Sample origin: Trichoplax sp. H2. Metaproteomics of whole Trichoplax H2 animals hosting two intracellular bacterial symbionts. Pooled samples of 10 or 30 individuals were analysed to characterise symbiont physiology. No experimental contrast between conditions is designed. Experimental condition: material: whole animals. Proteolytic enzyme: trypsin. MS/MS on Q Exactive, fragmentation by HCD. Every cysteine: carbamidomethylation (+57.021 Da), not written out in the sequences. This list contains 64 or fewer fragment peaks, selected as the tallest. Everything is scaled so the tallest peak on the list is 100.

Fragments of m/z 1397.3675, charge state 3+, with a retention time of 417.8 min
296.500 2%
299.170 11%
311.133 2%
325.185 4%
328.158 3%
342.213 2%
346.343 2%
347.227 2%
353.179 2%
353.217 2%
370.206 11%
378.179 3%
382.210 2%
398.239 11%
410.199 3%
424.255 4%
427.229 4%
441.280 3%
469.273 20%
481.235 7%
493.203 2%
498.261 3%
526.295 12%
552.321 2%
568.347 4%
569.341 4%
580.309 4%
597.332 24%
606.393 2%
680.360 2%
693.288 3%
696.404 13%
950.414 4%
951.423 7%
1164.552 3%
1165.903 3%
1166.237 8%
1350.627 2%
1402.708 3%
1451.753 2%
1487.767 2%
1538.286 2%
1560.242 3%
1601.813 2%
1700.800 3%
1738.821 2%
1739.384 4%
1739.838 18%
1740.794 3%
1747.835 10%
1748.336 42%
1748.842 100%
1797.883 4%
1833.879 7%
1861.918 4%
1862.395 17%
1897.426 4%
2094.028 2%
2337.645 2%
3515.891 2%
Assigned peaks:
- 1748.842: y31^2+ iso2
- 1748.336: y31^2+ iso1
- 597.332: b7
- 469.273: b5
- 696.404: b8
- 526.295: b6
- 398.239: b4
- 299.170: internal-VQA
- 1747.835: y31^2+
- 325.185: internal-GAVP
- 580.309: b7-NH3
- 950.414: y9
- 569.341: a7
- 378.179: y3
- 693.288: y6
- 328.158: internal-QAGA
- 1164.552: y11
- 441.280: a5
- 1738.821: y31-H2O^2+
- 1350.627: y12
- 493.203: y4
Leading candidate: AVVQAGAVPPLIALLSHDDDDVKQNCLWTIGSIAEDCAK (0.90)
Theoretical neutral mass: 4189.0824 Da; Precursor mass error: -0.4 ppm; Protein: Importin subunit alpha (TRIADDRAFT_56212, B3RXH6); Location: 186-224; Neutral mass: 4189.081 Da; Order not fixed by the main ion series: A1-Q4, P9-L27, T29-I30, G31-I33, A34-E35, C37-K39